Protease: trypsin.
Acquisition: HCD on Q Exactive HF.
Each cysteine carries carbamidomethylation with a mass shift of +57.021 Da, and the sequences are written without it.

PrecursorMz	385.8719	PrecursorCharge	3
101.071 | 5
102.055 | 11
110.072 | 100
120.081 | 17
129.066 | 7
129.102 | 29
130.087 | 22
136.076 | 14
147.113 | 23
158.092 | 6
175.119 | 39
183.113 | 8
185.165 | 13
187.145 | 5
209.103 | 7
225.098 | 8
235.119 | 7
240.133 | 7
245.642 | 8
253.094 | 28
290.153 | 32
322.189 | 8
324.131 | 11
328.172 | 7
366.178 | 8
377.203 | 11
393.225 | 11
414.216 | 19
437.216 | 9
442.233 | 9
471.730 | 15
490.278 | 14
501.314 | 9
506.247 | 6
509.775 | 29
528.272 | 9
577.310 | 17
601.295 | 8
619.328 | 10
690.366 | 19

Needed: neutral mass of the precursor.
From (m/z − 1.00728) × 3 we get 1154.594 Da.

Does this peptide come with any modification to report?
No, nothing to report.

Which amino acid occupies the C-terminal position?
R, that is, arginine.

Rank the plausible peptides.
HGRLDSPAFR
Probability: 99%

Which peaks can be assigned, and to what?
175.119 is y1, 322.189 is y2, 393.225 is y3, 490.278 is y4, 245.642 is y4^2, 577.310 is y5, 509.775 is y9^2, 290.153 is b5^2, 158.092 is y1-17, 110.072 is imm H, 120.081 is imm F

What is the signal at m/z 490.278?
The peak at m/z 490.278 comes from y4, that is, the last 4 residues (PAFR), charge 1+.

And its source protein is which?
Basal cell adhesion molecule (BCAM, I3L9I6), residues 250 to 259 (other genes whose proteins hold it: 4).

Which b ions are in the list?
b5.

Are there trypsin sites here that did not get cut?
1 left uncut: after R3.